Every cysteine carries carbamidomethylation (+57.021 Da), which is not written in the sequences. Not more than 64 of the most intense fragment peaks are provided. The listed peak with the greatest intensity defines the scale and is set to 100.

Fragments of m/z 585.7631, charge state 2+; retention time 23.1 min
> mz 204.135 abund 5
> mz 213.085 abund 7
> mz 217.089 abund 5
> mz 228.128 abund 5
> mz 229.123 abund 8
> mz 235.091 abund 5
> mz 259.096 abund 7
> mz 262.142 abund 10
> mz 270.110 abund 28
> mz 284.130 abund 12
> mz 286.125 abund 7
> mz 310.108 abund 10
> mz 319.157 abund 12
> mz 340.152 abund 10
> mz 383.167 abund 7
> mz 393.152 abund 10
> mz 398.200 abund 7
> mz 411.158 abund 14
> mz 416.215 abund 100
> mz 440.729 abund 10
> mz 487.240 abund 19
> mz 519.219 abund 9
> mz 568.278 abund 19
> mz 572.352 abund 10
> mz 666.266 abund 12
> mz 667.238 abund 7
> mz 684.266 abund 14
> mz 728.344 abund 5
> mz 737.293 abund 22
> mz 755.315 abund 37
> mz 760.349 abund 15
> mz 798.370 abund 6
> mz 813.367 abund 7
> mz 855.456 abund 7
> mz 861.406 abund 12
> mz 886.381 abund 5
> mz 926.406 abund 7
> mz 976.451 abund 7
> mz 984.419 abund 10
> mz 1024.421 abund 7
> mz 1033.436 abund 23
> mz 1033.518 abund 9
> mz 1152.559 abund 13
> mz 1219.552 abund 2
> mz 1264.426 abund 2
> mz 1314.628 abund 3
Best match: HGDTWSAPGDK - 99%
Chemical formula: C50H71N15O18; Theoretical neutral mass: 1169.5102 Da; Precursor mass error: +1.3 ppm; Share of listed intensity explained: 55%; Bond coverage: 8 of 10; Neutral mass: 1169.512 Da; Residues the ladder does not order: H1-G2, W5-S6
What each peak is:
- 262.14: y2
- 270.11: internal PGD
- 319.16: y3
- 383.17: a4
- 393.15: b4-H2O
- 398.20: y4-H2O
- 411.16: b4
- 416.22: y4
- 666.27: b6-H2O
- 684.27: b6
- 737.29: b7-H2O
- 755.32: b7
- 760.35: y7
- 861.41: y8
- 976.45: y9
- 1024.42: b10

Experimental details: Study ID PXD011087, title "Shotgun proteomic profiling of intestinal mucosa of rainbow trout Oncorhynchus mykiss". Organism(s): Oncorhynchus mykiss. Posterior intestinal mucosa scraped, pooled from 3 fish, lysed in urea/thiourea/CHAPS buffer, FASP digestion with trypsin/Lys-C, iRT peptides spiked; microflow C18 LC on TripleTOF 5600+, information-dependent acquisition (Top-40) for library, SWATH for quantification. Experimental condition: material: posterior intestinal mucosa; treatment: Yersinia ruckeri biotype 2 (A7959-11) bath exposure; time: 3 days post exposure; extract: FASP tryptic digest. Digestion: trypsin. The experiment used TripleTOF 5600 as its mass spectrometer.